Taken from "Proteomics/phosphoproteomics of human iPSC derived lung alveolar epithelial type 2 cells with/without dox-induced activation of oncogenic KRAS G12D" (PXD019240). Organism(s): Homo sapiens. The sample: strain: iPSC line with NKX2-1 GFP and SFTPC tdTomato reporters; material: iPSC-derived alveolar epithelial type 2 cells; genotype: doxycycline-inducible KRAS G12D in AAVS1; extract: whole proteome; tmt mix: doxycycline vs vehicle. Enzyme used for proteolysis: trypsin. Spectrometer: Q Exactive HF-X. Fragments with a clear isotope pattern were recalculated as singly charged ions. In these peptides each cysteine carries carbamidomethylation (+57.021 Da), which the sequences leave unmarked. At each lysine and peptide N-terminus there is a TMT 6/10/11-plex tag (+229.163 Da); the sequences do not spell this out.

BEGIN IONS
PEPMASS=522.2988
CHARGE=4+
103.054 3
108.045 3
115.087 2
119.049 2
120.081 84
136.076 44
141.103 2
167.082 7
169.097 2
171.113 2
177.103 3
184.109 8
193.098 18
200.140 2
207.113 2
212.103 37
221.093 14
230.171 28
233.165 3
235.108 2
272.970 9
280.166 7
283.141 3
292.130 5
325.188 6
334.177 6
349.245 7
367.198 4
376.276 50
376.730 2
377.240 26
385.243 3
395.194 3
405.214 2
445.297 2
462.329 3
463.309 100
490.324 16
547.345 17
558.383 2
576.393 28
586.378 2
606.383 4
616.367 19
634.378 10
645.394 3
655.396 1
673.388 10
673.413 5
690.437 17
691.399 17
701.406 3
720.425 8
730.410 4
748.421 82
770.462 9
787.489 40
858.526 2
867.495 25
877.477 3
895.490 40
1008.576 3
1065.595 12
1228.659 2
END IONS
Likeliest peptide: FLGSGGFIGYAPNLSK, probability 99%
Modifications: only the fixed ones | Formula: C93[13C]8H154N20[15N]2O25 | Mass error: -0.2 ppm | Intensity explained: 93% | Cleavages seen: 15 of 15 | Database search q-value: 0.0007 | Taxon: Homo sapiens | Residues the ladder does not order: none
Fragment ions:
120.08 immonium F
136.08 immonium Y
141.10 internal-AP-CO
169.10 internal-AP
171.11 internal-LG
184.11 internal-PN-CO
193.10 internal-GY-CO
207.11 internal-YA-CO
212.10 internal-PN
221.09 internal-GY
230.17 intact tag
235.11 internal-YA
283.14 internal-APN
292.13 internal-GYA
325.19 internal-PNL
334.18 internal-IGY
349.25 a1
376.28 y1
377.24 b1
385.24 y5-H2O(2+)
405.21 internal-IGYA
445.30 y2-H2O
462.33 a2
463.31 y2
490.32 b2
547.35 b3
558.38 y3-H2O
576.39 y3
606.38 a4
616.37 b4-H2O
634.38 b4
673.39 b5-H2O
673.41 y4-NH3
690.44 y4
691.40 b5
720.43 a6
730.41 b6-H2O
748.42 b6
770.46 y5-NH3
787.49 y5
858.53 y6
867.50 a7
877.48 b7-H2O
895.49 b7
1008.58 b8
1065.60 b9
1228.66 b10